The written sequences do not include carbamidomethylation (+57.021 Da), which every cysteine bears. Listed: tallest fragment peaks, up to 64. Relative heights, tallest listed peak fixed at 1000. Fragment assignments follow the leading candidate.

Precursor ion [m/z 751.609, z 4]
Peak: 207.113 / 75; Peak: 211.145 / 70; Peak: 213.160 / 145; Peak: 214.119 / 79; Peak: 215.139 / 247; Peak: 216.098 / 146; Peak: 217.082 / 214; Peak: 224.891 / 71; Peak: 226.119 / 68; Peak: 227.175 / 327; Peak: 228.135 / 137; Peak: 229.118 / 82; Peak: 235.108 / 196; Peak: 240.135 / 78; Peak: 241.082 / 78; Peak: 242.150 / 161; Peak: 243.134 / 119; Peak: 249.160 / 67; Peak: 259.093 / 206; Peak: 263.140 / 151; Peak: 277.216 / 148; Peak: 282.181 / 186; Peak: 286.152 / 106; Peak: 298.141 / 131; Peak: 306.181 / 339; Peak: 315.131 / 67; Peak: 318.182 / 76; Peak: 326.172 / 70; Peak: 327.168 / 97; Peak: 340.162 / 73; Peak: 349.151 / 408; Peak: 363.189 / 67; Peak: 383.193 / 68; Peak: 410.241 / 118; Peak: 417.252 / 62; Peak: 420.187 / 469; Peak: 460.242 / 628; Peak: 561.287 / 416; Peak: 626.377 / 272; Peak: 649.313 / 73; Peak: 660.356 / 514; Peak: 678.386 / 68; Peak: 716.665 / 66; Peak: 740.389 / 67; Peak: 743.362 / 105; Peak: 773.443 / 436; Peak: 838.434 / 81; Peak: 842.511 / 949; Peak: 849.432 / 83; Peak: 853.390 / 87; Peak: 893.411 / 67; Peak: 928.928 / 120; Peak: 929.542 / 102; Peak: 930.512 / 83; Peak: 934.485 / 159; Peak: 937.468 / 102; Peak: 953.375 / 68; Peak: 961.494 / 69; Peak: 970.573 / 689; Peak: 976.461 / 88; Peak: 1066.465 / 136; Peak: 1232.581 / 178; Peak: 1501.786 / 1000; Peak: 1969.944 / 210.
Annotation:
m/z 363.189: y3 +SEK
m/z 460.242: y4 +P
m/z 561.287: y5 +T
m/z 660.356: y6 +V
m/z 773.443: y7 +I
m/z 929.542: y9 +GV
m/z 893.411: y16(2+)
m/z 928.928: y17(2+) +A
m/z 1969.944: y18 +L
m/z 227.175: b2 +IL
m/z 976.461: y18-H2O(2+)
m/z 853.390: b9-H2O
m/z 315.131: int GQE
Rank 1: ILGQEGDASYLASEISTWDGVIVTPSEK plus a calcium ion in place of two protons (+37.947 Da), site not determined
Estimated confidence: low, 40%
Not ruled out: other - low, 60%
Measured neutral mass: 3002.407 Da

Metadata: Sample source (organism): Mus musculus. The study asks how deficiency of insulin-degrading enzyme (IDE) affects protein homeostasis and the unfolded protein response in pancreatic beta cells. Islets from three IDE knockout and three wild-type non-obese diabetic (NOD) mice were compared by label-free proteomics, each sample injected three times. Experimental condition: strain: NOD; material: pancreatic islets. The digestion used trypsin. MS/MS acquired on timsTOF. Processing: isotope clusters collapsed and converted to charge 1; other peaks left as measured.